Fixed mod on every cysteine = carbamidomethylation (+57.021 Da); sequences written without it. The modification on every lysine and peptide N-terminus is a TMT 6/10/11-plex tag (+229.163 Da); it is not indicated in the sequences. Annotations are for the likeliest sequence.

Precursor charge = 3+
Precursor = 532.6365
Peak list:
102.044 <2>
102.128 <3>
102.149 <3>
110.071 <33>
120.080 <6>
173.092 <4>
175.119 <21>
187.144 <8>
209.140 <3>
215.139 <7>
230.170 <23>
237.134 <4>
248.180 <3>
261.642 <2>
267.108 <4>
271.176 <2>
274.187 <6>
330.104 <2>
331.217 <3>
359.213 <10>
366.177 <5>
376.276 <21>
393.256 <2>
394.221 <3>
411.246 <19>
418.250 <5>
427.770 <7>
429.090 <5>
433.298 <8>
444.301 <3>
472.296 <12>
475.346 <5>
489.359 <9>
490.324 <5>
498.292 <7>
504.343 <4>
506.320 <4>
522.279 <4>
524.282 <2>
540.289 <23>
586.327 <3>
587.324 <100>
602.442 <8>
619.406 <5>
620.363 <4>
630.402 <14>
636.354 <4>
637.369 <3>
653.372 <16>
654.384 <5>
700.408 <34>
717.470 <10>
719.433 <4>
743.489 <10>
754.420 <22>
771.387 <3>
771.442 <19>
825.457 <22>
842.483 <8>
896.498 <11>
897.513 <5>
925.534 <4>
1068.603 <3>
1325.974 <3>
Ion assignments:
imm(H)	110.071
internal AT	173.092
y1+	175.119
internal TL-CO	187.144
internal HV-CO	209.140
internal TL	215.139
intact tag	230.170
internal HV	237.134
y4-H2O++	261.642
internal EH	267.108
y2+	274.187
a1+	331.217
b1+	359.213
internal EHV	366.177
y3-NH3+	394.221
y3+	411.246
a2+	444.301
b2+	472.296
y4-H2O+	522.279
y4+	540.289
b3+	587.324
y5+	653.372
b4+	700.408
y6+	754.420
b5+	771.442
y7+	825.457
b6+	842.483
y8+	896.498
Potential peptides:
#1 EIDIAATLEHVR: 0.99
Chemical formula: C67[13C]4H119N18[15N]O22
Precursor mass error: -0.3 ppm
Intensity explained: 69%
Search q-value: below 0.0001
Species: Rattus norvegicus
Neutral mass: 1594.888 Da

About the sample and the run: Species sampled: Rattus norvegicus. Digest: trypsin. Recorded on LTQ Orbitrap Elite.